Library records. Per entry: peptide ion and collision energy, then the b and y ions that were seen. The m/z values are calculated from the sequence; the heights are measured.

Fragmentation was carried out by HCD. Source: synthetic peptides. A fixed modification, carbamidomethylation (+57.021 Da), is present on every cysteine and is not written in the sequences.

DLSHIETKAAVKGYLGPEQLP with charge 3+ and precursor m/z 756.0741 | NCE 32
(116.071, 100) <y1>;
(229.118, 12) <b2>;
(229.155, 21) <y2>;
(316.150, 2) <b3>;
(453.209, 30) <b4>;
(498.261, 4) <b9 2+>;
(533.780, 5) <b10 2+>;
(566.293, 22) <b5>;
(583.309, 3) <y5>;
(647.362, 4) <b12 2+>;
(675.872, 3) <b13 2+>;
(695.336, 19) <b6>;
(757.404, 7) <b14 2+>;
(796.384, 11) <b7>;
(813.946, 16) <b15 2+>;
(842.457, 37) <b16 2+>;
(890.983, 3) <b17 2+>;
(924.479, 6) <b8>;
(955.505, 26) <b18 2+>;
(995.516, 7) <b9>;
(1019.534, 26) <b19 2+>;
(1066.553, 6) <b10>;
(1076.076, 4) <b20 2+>;
(1165.621, 8) <b11>

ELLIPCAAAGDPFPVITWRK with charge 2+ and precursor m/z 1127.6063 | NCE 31
(243.134, 89) <b2>;
(303.214, 2) <y2>;
(356.218, 80) <b3>;
(469.302, 5) <b4>;
(489.293, 5) <y3>;
(590.341, 14) <y4>;
(703.425, 8) <y5>;
(802.493, 1) <y6>;
(844.932, 2) <y15 2+>;
(868.460, 1) <b8>;
(893.459, 51) <y16 2+>;
(899.546, 20) <y7>;
(950.001, 2) <y17 2+>;
(1143.667, 100) <y9>;
(1258.694, 6) <y10>;
(1315.716, 14) <y11>;
(1386.753, 10) <y12>;
(1457.790, 9) <y13>;
(1528.827, 5) <y14>;
(1688.858, 2) <y15>;
(1785.911, 31) <y16>

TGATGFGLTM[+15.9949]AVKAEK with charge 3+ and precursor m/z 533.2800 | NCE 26
(147.113, 6) <y1>;
(159.076, 57) <b2>;
(230.114, 29) <b3>;
(276.155, 2) <y2>;
(331.161, 10) <b4>;
(347.193, 6) <y3>;
(388.183, 2) <b5>;
(447.242, 8) <y8 2+>;
(475.287, 6) <y4>;
(503.784, 5) <y9 2+>;
(532.294, 33) <y10 2+>;
(535.251, 2) <b6>;
(574.356, 4) <y5>;
(605.829, 30) <y11 2+>;
(634.339, 82) <y12 2+>;
(645.393, 7) <y6>;
(684.863, 100) <y13 2+>;
(720.382, 60) <y14 2+>;
(748.893, 54) <y15 2+>;
(792.428, 6) <y7>;
(893.476, 11) <y8>;
(1063.582, 5) <y10>

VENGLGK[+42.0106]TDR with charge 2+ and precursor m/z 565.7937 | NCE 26
(175.119, 12) <y1>;
(229.118, 47) <b2>;
(343.161, 8) <b3>;
(391.194, 15) <y3>;
(400.183, 9) <b4>;
(451.738, 21) <y8 2+>;
(513.267, 6) <b5>;
(516.259, 3) <y9 2+>;
(561.299, 11) <y4>;
(618.321, 100) <y5>;
(731.405, 17) <y6>;
(788.426, 35) <y7>;
(902.469, 100) <y8>;
(1031.512, 10) <y9>

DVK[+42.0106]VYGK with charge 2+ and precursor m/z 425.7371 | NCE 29
(147.113, 13) <y1>;
(204.134, 41) <y2>;
(215.103, 14) <b2>;
(318.689, 12) <y5 2+>;
(367.198, 85) <y3>;
(368.224, 3) <y6 2+>;
(385.208, 23) <b3>;
(466.266, 43) <y4>;
(636.372, 100) <y5>;
(735.440, 1) <y6>

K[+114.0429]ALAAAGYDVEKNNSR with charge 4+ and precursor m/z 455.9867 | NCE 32
(175.119, 16) <y1>;
(249.655, 3) <b4 2+>;
(262.151, 7) <y2>;
(309.670, 8) <y5 2+>;
(314.182, 29) <b2>;
(374.191, 12) <y6 2+>;
(376.194, 9) <y3>;
(423.725, 23) <y7 2+>;
(427.266, 62) <b3>;
(481.239, 48) <y8 2+>;
(490.237, 38) <y4>;
(498.303, 46) <b4>;
(562.770, 55) <y9 2+>;
(569.341, 43) <b5>;
(591.281, 100) <y10 2+>;
(618.332, 52) <y5>;
(626.799, 92) <y11 2+>;
(640.378, 4) <b6>;
(662.318, 35) <y12 2+>;
(697.399, 5) <b7>;
(697.837, 23) <y13 2+>;
(747.374, 74) <y6>;
(846.443, 29) <y7>;
(961.470, 36) <y8>;
(1124.533, 6) <y9>;
(1181.555, 6) <y10>;
(1252.592, 3) <y11>

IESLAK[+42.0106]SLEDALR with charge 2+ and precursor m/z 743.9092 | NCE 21
(175.119, 17) <y1>;
(243.134, 31) <b2>;
(288.203, 11) <y2>;
(330.166, 20) <b3>;
(359.240, 8) <y3>;
(443.250, 10) <b4>;
(474.267, 19) <y4>;
(487.269, 1) <y8 2+>;
(514.287, 18) <b5>;
(522.788, 7) <y9 2+>;
(579.330, 8) <y10 2+>;
(603.310, 28) <y5>;
(622.846, 57) <y11 2+>;
(684.393, 34) <b6>;
(687.367, 9) <y12 2+>;
(716.394, 24) <y6>;
(771.425, 9) <b7>;
(803.426, 100) <y7>;
(884.509, 6) <b8>;
(973.531, 60) <y8>;
(1013.551, 8) <b9>;
(1044.568, 55) <y9>;
(1128.578, 5) <b10>;
(1157.652, 12) <y10>;
(1199.615, 7) <b11>;
(1244.684, 40) <y11>;
(1312.699, 7) <b12>

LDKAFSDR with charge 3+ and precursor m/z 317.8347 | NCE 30
(175.119, 47) <y1>;
(290.146, 7) <y2>;
(298.145, 2) <y5 2+>;
(362.193, 7) <y6 2+>;
(377.178, 31) <y3>;
(419.706, 5) <y7 2+>;
(428.250, 2) <b4>;
(524.246, 51) <y4>;
(595.283, 100) <y5>

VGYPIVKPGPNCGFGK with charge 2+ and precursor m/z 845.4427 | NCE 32
(147.113, 2) <y1>;
(157.097, 2) <b2>;
(204.134, 7) <y2>;
(320.160, 6) <b3>;
(351.203, 3) <y3>;
(408.224, 4) <y4>;
(417.213, 8) <b4>;
(467.216, 4) <y9 2+>;
(530.297, 9) <b5>;
(531.263, 4) <y10 2+>;
(568.255, 4) <y5>;
(580.798, 2) <y11 2+>;
(629.366, 5) <b6>;
(637.340, 1) <y12 2+>;
(682.298, 1) <y6>;
(685.866, 39) <y13 2+>;
(767.398, 5) <y14 2+>;
(779.350, 8) <y7>;
(795.909, 4) <y15 2+>;
(836.372, 10) <y8>;
(933.425, 100) <y9>;
(1061.520, 26) <y10>;
(1160.588, 15) <y11>;
(1273.672, 7) <y12>;
(1339.683, 1) <b13>;
(1370.725, 16) <y13>;
(1486.751, 1) <b14>

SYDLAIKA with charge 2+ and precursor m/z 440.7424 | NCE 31
(218.150, 100) <y2>;
(251.103, 43) <b2>;
(331.234, 29) <y3>;
(366.130, 40) <b3>;
(402.271, 24) <y4>;
(479.214, 3) <b4>;
(515.355, 20) <y5>;
(550.251, 3) <b5>;
(630.382, 69) <y6>;
(793.445, 4) <y7>

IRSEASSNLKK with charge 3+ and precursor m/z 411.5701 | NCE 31
(147.113, 15) <y1>;
(243.637, 11) <b4 2+>;
(251.671, 8) <y4 2+>;
(270.192, 13) <b2>;
(275.208, 24) <y2>;
(338.703, 13) <y6 2+>;
(357.224, 13) <b3>;
(388.292, 25) <y3>;
(486.267, 100) <b4>;
(502.335, 18) <y4>;
(557.304, 78) <b5>;
(589.367, 26) <y5>;
(644.336, 21) <b6>;
(676.399, 19) <y6>;
(845.411, 14) <b8>